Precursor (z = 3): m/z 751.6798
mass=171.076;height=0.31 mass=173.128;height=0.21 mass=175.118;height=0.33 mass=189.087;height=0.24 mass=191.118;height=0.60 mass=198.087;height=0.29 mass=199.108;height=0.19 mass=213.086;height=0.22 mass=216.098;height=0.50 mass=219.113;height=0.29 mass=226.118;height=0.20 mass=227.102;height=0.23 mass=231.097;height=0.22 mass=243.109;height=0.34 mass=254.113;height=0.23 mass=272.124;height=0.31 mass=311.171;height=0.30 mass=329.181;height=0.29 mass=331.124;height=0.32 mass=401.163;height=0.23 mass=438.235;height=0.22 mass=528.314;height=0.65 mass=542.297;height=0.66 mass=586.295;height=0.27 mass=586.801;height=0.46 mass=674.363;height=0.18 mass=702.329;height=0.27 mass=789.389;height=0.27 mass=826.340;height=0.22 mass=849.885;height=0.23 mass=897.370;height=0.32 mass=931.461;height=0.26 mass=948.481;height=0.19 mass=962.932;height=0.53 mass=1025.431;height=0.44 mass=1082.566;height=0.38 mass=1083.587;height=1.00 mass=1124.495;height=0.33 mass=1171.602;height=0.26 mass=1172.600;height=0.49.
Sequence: QSLPESETEKVQAC[Carbamidomethyl]C[Carbamidomethyl]YPAR (prob. 90%)
Chemical formula: C93H149N27O34S2 | Calculated mass: 2252.0202 Da | Precursor mass error: -1.2 ppm | Intensity explained: 28% | Bond coverage: 8 of 18 | Order taken from the database: Q1-S2, P4-E5, S6-K10, C14-A18
Fragment assignments:
y(1) 175.118
y(6) 826.340
y(7) 897.370
y(8) 1025.431
y(9) 1124.495
y(14)++ 849.885
y(16)++ 962.932
b(2) 216.098
b(3) 329.181
b(2)-H2O 198.087
b(3)-H2O 311.171

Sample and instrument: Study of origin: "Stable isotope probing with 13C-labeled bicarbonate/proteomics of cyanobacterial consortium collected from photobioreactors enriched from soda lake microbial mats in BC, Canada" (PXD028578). Stable isotope probing with 13C-bicarbonate combined with metaproteomics was used to follow carbon transfer from the cyanobacterium Candidatus Phormidium alkaliphilum to heterotrophic members of an alkaliphilic soda-lake consortium. Cultures from a stirred photobioreactor received 2% 13C bicarbonate under a 16:8 h light:dark cycle. Samples were taken initially and at the end of each day and night over two days. enzyme=trypsin. For these measurements the instrument was Q Exactive and fragmentation was done by HCD.